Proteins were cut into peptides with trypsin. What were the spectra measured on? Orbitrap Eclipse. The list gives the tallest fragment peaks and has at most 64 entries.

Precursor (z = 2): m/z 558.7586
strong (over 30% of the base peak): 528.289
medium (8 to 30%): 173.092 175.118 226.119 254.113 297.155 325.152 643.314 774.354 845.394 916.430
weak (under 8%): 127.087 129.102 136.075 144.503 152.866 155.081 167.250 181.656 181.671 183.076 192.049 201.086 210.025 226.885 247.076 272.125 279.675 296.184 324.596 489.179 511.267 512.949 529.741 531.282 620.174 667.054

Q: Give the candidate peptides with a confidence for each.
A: EAAAMDPQQR
Confidence: 0.99

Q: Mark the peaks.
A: y1 (175.118) | y4 (528.289) | y5 (643.314) | y6 (774.354) | y7 (845.394) | y8 (916.430) | b2 (201.086) | b3 (272.125) | y4-NH3 (511.267) | b2-H2O (183.076) | b3-H2O (254.113) | b4-H2O (325.152) | a2 (173.092) | internal PQ (226.119) | internal MD (247.076)

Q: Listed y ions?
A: y1, y4, y5, y6, y7 and y8.

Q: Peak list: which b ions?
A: b2 and b3.